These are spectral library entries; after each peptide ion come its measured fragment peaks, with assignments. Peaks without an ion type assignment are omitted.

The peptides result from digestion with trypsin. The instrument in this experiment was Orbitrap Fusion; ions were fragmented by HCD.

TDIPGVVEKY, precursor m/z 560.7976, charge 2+
129.102	43	int GV-CO
136.076	12	Imm-Y
155.082	24	int PG
157.097	3	int GV
171.149	1	int VV-CO
182.081	7	y1
183.149	3	int IP-CO
189.087	33	a2
199.144	3	int VV
201.123	4	int DI-CO
211.144	1	int IP
217.082	100	b2
229.118	6	int DI
240.134	31	int EK-H2O
254.150	61	int PGV
256.166	5	int GVV
258.145	8	int EK
293.151	3	y2-NH3
310.176	26	y2
312.155	3	b3-H2O
328.187	2	int VVE
330.166	6	b3
339.203	2	int VEK-H2O
353.218	31	int PGVV
357.213	5	int VEK
383.192	7	int DIPG
385.207	5	int GVVE
387.213	2	y7-H2O²⁺
387.706	2	y7-NH3²⁺
396.219	38	y7²⁺
421.208	12	y3-H2O
439.219	16	y3
482.261	38	int PGVVE
538.287	15	y4
610.356	32	int PGVVEK
637.354	5	y5
694.377	15	y6
773.417	4	y7-H2O
791.429	91	y7
904.512	7	y8
How sure: 0.99